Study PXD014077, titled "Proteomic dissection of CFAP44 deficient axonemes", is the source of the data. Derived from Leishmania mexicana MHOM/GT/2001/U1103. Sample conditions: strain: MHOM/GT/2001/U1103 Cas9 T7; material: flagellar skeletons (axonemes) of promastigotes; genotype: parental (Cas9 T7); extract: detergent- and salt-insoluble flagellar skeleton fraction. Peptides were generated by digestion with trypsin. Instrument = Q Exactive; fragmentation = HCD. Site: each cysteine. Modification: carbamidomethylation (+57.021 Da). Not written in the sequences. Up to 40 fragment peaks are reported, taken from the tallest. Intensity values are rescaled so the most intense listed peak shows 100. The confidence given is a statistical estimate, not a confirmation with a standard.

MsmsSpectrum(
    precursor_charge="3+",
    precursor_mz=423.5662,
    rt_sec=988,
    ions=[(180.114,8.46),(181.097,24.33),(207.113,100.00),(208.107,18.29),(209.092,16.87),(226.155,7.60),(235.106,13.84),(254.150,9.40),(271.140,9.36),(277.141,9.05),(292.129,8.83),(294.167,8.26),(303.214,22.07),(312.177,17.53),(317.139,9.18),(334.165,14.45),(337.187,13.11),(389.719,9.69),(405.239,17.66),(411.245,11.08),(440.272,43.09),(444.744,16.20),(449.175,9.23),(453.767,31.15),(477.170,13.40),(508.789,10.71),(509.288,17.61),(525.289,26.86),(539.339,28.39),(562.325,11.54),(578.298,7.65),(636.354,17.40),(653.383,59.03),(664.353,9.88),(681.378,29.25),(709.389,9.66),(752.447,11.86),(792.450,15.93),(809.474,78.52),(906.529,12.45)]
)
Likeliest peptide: AYQPGVNVHRK (prob. 0.99)
Formula: C56H89N19O15 | Monoisotopic mass: 1267.6786 Da | Share of listed intensity explained: 62% | Cleavages seen: 8 of 10 | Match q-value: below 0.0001 | Protein's organism: Leishmania mexicana
Ions assigned: 207.113 a2; 809.474 y7; 653.383 y5; 440.272 y3; 453.767 y8++; 539.339 y4; 303.214 y2; 405.239 y7++; 509.288 y9-NH3++; 636.354 y5-NH3; 792.450 y7-NH3; 235.106 b2; 906.529 y8; 752.447 y6; 254.150 internal-PGV; 271.140 internal-GVN; 292.129 internal-YQ; 294.167 internal-HR